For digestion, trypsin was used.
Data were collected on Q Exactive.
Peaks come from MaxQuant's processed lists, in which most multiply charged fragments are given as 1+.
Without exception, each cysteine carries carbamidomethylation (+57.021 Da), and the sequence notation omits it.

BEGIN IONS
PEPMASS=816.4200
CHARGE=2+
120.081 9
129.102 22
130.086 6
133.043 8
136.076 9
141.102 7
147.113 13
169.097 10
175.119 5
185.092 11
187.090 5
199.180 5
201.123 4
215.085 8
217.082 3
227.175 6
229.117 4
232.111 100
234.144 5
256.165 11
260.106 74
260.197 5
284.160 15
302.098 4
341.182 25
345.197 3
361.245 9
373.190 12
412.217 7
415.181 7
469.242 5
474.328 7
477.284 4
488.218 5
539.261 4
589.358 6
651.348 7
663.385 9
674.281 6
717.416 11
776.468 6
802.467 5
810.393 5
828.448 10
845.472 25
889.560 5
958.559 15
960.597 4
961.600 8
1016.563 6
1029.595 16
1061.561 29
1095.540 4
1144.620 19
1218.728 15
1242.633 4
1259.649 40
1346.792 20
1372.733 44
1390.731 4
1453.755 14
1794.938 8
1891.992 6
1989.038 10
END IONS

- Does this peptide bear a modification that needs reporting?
  None to report.

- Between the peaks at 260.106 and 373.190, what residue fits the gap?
  Between the peaks lies a gap of 113.084, matching leucine or isoleucine (L/I), for which the residue mass is 113.084.

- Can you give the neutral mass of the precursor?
  1630.825 Da. Working: subtract the proton mass 1.00728 from the m/z, then multiply by 2.

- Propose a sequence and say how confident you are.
  CVIDDAIQQDLTIK
Reliability: near certain, 99%

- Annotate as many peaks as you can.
  129.102: y1-H2O; 130.086: y1-NH3; 133.043: a1; 147.113: y1; 201.123: ID-CO internal; 229.117: ID internal; 232.111: a2; 260.106: b2; 260.197: y2; 302.098: DDA internal; 345.197: a3; 361.245: y3; 373.190: b3; 415.181: IDDA internal; 474.328: y4; 488.218: b4; 589.358: y5; 674.281: b6; 717.416: y6; 828.448: y7-NH3; 845.472: y7; 958.559: y8; 1029.595: y9; 1144.620: y10; 1259.649: y11; 1372.733: y12